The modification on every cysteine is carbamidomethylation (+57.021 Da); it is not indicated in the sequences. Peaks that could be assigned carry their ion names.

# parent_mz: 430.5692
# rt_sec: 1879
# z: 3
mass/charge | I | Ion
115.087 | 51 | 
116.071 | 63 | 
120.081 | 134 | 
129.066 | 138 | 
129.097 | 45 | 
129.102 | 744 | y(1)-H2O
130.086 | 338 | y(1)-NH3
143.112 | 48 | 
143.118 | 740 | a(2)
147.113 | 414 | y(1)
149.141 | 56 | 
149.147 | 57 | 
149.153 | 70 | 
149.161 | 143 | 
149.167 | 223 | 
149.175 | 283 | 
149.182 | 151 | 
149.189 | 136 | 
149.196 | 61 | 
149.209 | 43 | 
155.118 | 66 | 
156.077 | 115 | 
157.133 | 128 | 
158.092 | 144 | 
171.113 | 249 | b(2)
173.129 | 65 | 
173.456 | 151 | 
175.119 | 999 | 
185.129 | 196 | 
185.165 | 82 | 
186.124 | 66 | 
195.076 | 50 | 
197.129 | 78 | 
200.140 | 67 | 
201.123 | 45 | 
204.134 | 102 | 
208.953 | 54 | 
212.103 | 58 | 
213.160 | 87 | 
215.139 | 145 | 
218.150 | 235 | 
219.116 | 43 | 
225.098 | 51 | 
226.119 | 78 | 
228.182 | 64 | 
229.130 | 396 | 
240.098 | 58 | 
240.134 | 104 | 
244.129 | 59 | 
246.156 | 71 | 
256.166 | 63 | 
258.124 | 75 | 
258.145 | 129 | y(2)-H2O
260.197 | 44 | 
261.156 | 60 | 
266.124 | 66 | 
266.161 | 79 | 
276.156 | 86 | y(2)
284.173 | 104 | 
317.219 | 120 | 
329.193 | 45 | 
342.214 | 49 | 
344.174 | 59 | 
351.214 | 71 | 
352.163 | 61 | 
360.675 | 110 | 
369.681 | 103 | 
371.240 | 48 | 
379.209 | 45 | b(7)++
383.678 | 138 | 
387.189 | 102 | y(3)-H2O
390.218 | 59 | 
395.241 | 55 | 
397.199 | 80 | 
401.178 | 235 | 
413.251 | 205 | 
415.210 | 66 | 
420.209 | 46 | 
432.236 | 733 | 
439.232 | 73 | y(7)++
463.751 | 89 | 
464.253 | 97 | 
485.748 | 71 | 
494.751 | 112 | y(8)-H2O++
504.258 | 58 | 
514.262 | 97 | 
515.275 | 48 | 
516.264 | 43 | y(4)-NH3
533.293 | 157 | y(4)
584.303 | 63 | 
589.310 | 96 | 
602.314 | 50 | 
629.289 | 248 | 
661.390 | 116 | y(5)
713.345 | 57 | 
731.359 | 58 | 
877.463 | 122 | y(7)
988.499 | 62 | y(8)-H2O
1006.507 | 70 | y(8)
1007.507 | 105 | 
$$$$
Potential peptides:
1) LGIETDKKEEK, 99%
Modifications: none
Elemental formula: C55H96N14O21
Monoisotopic mass: 1288.6874 Da
Bonds covered: 7 of 10
From protein: Papain family cysteine protease (HMPREF0397_1736, D5REV1)
Location: 51-61
Organism: Fusobacterium nucleatum
Order taken from the database: L1-G2, T5-D6, K8-E9

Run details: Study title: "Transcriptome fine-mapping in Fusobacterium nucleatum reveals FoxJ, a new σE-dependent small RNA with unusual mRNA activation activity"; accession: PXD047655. The sample derives from Fusobacterium nucleatum subsp. nucleatum ATCC 23726. Recorded for this sample: strain: ATCC 23726; material: cells; genome: NZ_CP028109.1. The proteins were cleaved with trypsin. The instrument in this experiment was Orbitrap Fusion; ions were fragmented by HCD.